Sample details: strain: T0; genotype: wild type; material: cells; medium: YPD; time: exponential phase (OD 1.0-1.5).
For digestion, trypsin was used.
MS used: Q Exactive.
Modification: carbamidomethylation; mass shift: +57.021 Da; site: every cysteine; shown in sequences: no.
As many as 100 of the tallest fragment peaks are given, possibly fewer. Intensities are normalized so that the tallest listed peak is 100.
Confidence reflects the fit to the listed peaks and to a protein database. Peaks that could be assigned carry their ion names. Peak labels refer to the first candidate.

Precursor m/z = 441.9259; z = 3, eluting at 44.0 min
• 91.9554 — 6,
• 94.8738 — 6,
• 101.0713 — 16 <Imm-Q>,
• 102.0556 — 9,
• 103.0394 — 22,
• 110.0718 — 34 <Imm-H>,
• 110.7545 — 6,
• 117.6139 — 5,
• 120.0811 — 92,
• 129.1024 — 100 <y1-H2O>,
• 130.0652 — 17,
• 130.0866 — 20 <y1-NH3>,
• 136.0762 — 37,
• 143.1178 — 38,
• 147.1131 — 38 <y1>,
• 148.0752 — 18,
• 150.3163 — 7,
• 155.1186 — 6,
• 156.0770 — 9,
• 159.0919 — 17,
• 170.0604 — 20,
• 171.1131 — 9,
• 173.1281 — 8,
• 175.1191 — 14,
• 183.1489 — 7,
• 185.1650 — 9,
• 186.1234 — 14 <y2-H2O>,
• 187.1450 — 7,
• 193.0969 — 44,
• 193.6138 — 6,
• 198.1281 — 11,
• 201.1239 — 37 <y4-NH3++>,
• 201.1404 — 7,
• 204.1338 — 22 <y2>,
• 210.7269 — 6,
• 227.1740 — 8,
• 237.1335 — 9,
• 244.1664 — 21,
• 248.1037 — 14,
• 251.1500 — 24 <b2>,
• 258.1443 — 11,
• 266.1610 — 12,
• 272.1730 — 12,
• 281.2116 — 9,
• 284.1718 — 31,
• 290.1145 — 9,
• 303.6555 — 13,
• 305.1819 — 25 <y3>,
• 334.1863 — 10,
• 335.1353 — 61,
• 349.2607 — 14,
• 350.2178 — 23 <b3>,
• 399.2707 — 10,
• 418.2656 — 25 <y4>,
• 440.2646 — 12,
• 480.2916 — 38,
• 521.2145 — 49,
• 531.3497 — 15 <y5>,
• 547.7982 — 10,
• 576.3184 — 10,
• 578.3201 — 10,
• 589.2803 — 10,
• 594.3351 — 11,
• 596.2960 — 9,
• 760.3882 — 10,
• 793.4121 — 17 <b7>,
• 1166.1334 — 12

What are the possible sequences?
LHVIDQSLLTGK (very strong, 99%)

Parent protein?
6-phosphogluconolactonase-like protein (SOL3, Q59PZ6), residues 107 to 118.

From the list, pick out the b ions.
b2, b3 and b7.

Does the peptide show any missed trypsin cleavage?
No.

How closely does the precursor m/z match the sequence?
Taking 441.9259 as the calculated m/z, the error equals +0.1 ppm.